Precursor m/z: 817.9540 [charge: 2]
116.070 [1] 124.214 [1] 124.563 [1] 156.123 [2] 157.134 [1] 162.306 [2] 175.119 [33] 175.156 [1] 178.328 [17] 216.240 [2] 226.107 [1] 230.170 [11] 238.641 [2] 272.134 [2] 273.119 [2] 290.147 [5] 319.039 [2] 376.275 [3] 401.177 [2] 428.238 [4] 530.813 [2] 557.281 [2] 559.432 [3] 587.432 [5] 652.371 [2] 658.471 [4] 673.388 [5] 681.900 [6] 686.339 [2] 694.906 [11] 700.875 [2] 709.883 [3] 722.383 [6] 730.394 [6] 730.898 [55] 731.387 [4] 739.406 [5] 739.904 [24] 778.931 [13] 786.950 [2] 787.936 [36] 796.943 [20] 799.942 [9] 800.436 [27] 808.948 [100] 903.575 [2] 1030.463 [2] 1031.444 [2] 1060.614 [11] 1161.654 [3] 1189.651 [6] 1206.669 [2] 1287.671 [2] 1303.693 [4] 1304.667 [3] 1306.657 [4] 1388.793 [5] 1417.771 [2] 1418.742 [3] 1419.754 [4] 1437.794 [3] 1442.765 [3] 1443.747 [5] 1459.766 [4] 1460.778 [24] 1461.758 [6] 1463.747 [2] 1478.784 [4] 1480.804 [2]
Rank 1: [TMT6plex]-K[TMT6plex]ASWEERDR [good]
Chemical formula: C65[13C]8H117N19[15N]2O21
Monoisotopic mass: 1633.8942 Da
Bond coverage: 6 of 8
Organism: Homo sapiens
Measured neutral mass: 1633.893 Da
Fragment assignments: y1 at 175.119; y2 at 290.147; b1 at 587.432; b2 at 658.471; b5 at 1060.614; b5^2 at 530.813; b6 at 1189.651; b7^2 at 673.388; b8 at 1460.778; b8^2 at 730.898; y2-18 at 272.134; y2-17 at 273.119; y3-18 at 428.238; y4-18 at 557.281; y8-18 at 1030.463; y8-17 at 1031.444; b8-18 at 1442.765; b8-17 at 1443.747; b8-17^2 at 722.383; a1 at 559.432; prec-18^2 at 808.948; internal ERD at 401.177; cleaved tag at 230.170

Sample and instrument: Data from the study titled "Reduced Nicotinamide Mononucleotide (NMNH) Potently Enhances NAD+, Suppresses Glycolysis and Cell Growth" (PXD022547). Source organism: Homo sapiens. Conditions of this sample: material: cultured cells. The peptides result from digestion with trypsin. These are HCD spectra acquired on Orbitrap Fusion Lumos.